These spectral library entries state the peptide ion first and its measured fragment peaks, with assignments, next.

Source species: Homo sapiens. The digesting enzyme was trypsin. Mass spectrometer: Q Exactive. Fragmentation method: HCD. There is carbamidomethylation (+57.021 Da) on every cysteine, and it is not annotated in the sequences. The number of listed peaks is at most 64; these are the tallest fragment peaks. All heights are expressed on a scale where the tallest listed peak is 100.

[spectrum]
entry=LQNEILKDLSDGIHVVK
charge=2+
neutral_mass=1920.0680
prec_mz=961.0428
"ProductMz","I","annotation"
"110.07","100","imm H"
"129.10","29","y1-H2O"
"131.12","15",""
"147.11","15","y1"
"175.12","10",""
"229.12","8","internal-DL"
"237.13","9","internal-HV"
"242.15","42","b2"
"244.09","15","internal-NE"
"263.10","14",""
"336.20","9","internal-HVV"
"345.25","12","y3"
"357.18","15","internal-NEI"
"372.15","10","internal-QNE"
"376.15","46",""
"468.21","10","b4-NH3"
"482.31","14","y4"
"485.24","49","b4"
"652.41","33","y6"
"788.92","61","b14++"
"838.45","43","b15++"
"887.97","16",""
"954.52","11","b8"
"967.56","14","y9"
"1082.58","25","y10"
"1210.67","33","y11"
"1323.75","40","y12"
"1335.67","10",""
"1336.68","13",""
"1436.86","11","y13"
How sure: 0.99